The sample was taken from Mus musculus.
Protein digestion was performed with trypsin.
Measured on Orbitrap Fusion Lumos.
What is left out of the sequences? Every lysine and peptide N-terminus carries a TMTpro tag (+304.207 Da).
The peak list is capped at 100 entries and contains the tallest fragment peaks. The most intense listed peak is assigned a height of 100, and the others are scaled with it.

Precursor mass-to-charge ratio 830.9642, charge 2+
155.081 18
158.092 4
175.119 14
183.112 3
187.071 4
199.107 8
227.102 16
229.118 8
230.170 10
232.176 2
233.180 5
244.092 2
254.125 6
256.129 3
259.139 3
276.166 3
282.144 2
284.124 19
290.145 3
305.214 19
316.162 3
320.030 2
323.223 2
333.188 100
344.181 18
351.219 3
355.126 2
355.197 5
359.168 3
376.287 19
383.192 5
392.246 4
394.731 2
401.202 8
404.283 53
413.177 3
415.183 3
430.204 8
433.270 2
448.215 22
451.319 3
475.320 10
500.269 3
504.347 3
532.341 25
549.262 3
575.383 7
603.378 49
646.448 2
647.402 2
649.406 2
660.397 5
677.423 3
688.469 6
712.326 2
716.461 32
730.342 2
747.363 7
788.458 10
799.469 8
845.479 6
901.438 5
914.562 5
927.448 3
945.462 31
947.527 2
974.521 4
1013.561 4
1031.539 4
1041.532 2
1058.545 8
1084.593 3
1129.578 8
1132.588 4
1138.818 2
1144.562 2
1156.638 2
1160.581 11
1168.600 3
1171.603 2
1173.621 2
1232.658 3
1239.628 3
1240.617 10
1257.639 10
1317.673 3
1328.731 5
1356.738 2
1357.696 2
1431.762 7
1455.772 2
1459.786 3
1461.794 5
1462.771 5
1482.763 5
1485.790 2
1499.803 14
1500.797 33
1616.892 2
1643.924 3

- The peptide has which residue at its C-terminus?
  R, that is, arginine.

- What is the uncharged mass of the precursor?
  1659.914 Da, i.e. (m/z − 1.00728) × 2.

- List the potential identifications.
  VQALPTPTTN(+0.98)GTR
Posterior probability: 0.99

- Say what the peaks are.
  175.119,y(1)
276.166,y(2)
333.188,y(3)
448.215,y(4)
549.262,y(5)
747.363,y(7)
945.462,y(9)
1058.545,y(10)
1129.578,y(11)
1257.639,y(12)
404.283,b(1)
532.341,b(2)
603.378,b(3)
716.461,b(4)
914.562,b(6)
1328.731,b(10)
158.092,y(1)-NH3
259.139,y(2)-NH3
316.162,y(3)-NH3
430.204,y(4)-H2O
730.342,y(7)-NH3
927.448,y(9)-H2O
1239.628,y(12)-H2O
1240.617,y(12)-NH3
376.287,a(1)
504.347,a(2)
575.383,a(3)
688.469,a(4)
199.107,internal-PT
401.202,internal-TPTT
415.183,internal-PTTN(+0.98)
305.214,intact tag

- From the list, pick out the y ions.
  y1, y2, y3, y4, y5, y7, y9, y10, y11 and y12.